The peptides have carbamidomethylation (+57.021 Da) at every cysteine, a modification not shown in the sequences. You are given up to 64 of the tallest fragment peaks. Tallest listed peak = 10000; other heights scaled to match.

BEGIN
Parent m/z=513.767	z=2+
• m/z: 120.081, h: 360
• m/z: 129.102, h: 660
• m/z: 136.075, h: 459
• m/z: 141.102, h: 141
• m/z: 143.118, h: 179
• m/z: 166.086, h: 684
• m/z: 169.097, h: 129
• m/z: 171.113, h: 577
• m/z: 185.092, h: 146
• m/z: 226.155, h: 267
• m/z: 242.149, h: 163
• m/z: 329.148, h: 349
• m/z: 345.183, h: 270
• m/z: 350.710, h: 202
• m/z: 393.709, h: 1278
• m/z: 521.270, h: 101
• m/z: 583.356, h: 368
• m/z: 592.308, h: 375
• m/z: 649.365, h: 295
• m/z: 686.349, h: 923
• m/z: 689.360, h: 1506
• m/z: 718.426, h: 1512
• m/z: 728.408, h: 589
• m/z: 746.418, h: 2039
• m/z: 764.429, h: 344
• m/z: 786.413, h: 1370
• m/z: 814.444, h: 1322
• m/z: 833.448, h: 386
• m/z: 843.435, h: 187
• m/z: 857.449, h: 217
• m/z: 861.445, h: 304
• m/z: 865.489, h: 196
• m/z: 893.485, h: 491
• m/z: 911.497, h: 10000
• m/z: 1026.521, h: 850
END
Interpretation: DPKKAGTYF
Est. probability: 0.98
Cleavages seen: 5 of 8
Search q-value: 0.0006
Source protein: Protein RRP5 homolog (PDCD11, Q14690)
Residues: 314-322
Order not fixed by the main ion series: K4-T7
Fragment annotation:
120.081: F immonium
136.075: Y immonium
166.086: y(1)
185.092: a(2)
226.155: internal-PK
329.148: y(2)
583.356: internal-PKKAGT
686.349: y(6)
814.444: y(7)
833.448: a(8)
843.435: b(8)-H2O
861.445: b(8)
893.485: y(8)-H2O
911.497: y(8)
1026.521: precursor

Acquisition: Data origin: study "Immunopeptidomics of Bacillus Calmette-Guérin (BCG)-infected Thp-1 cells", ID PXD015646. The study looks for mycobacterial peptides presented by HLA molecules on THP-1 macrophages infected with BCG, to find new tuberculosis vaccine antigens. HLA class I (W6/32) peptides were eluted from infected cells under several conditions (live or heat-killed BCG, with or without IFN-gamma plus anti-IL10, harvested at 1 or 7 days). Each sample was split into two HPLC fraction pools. Sample details: organism: Homo sapiens infected with Mycobacterium bovis BCG; strain: THP-1; material: macrophage-like cells (PMA-differentiated); treatment: infection with BCG-GFP; extract: HLA class I-bound peptides (W6/32 immunoprecipitation); fraction: pooled even HPLC fractions. Proteolytic digestion was not part of the sample preparation. Mass spectrometer: Orbitrap Fusion Lumos.